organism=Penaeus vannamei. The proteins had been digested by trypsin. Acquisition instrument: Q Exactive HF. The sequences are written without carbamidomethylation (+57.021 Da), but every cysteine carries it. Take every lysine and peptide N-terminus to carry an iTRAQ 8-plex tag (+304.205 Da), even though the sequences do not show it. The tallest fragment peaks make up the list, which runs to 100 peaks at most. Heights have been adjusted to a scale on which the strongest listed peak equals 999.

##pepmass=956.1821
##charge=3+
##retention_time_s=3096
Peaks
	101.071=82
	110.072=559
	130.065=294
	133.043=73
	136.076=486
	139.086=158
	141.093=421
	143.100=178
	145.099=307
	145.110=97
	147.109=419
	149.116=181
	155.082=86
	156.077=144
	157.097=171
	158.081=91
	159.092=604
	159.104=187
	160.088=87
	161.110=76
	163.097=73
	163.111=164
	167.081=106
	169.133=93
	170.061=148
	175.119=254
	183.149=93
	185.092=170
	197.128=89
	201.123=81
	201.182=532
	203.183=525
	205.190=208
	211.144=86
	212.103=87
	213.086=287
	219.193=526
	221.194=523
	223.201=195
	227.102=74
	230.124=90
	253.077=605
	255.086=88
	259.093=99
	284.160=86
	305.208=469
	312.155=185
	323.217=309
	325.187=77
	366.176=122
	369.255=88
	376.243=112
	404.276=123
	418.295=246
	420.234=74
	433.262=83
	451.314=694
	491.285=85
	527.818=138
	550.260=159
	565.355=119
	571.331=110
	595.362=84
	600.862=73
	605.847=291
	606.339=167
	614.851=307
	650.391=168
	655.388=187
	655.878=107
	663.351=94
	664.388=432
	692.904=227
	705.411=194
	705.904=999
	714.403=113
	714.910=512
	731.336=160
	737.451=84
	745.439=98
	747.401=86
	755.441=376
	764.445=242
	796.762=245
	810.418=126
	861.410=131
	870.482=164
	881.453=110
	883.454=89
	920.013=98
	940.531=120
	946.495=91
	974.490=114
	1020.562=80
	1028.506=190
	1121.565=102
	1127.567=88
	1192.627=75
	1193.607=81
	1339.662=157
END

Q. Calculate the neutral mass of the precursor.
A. By the relation M = (m/z − 1.00728) × 3, M is 2865.524 Da.

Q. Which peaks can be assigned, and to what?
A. 705.90 (b8-18^2), 110.07 (immonium H), 714.91 (b8^2), 664.39 (b7^2), 755.44 (b9-18^2), 614.85 (b6^2), 605.85 (b6-18^2), 764.45 (b9^2), 1028.51 (y9), 655.39 (b7-18^2), 312.16 (int. VPD), 606.34 (b6-17^2), 870.48 (b11^2), 731.34 (y6), 550.26 (int. PSIHD), 1339.66 (y12), 527.82 (b4^2), 366.18 (y6^2), 571.33 (b5^2), 655.88 (b7-17^2), 920.01 (b12^2), 369.26 (b1^2), 1127.57 (y10), 284.16 (int. VPS)

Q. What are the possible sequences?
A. KSTESSVTVPDVPSIHDLFAE
Match probability: 99%
Close rivals: none in contention

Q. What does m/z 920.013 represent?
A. The ion b12^2 accounts for m/z 920.013: the first 12 residues (KSTESSVTVPDV), charge 2+.